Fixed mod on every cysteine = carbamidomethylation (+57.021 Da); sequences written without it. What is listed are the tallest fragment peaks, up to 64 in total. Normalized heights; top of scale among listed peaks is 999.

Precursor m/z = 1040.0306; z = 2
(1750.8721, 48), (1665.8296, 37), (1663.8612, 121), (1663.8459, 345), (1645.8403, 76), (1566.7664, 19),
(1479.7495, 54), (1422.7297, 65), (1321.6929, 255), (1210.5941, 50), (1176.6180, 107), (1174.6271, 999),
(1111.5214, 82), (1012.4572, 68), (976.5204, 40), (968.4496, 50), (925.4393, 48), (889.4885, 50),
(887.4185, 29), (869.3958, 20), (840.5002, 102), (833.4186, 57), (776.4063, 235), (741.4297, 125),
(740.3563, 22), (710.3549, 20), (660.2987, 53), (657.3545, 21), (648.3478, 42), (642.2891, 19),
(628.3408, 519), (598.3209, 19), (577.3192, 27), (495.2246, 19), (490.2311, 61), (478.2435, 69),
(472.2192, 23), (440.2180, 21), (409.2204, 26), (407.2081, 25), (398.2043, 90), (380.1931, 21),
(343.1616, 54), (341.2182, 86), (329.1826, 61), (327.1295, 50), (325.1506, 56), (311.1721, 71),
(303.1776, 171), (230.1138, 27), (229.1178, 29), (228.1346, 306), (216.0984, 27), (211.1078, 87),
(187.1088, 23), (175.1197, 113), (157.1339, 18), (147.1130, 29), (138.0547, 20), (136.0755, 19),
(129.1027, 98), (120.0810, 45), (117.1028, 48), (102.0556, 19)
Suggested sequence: VQTSPSGTFPTSLGAAVATMR (firm)
Mods: none
Mass error: +0.0 ppm
Share of listed intensity explained: 59%
Bonds covered: 16 of 20
Organism: Trypanosoma brucei
Order not shown by the fragments: V1-Q2, P10-T11, G14-A15, T19-M20
Assigned peaks: y1 = 175.1197; y3 = 407.2081; y4 = 478.2435; y5 = 577.3192; y6 = 648.3478; y8 = 776.4063; y9 = 889.4885; y10 = 976.5204; y12 = 1174.6271; y13 = 1321.6929; y14 = 1422.7297; y15 = 1479.7495; y16 = 1566.7664; y17 = 1663.8459; y18 = 1750.8721; b2 = 228.1346; b3 = 329.1826; y17-H2O = 1645.8403; b2-NH3 = 211.1078; b3-H2O = 311.1721; b4-H2O = 398.2043; b8-H2O = 740.3563; b9-H2O = 887.4185; internal QT = 230.1138; internal PSGT = 343.1616; internal PSGTF = 490.2311; imm(F) = 120.0810

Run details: The sample analysed here came from Trypanosoma brucei. Sample details: material: cells; time: bloodstream form. enzyme=trypsin. These spectra were measured on Q Exactive. Multiply charged fragments may be listed at their singly charged m/z, since the data were charge-deconvoluted.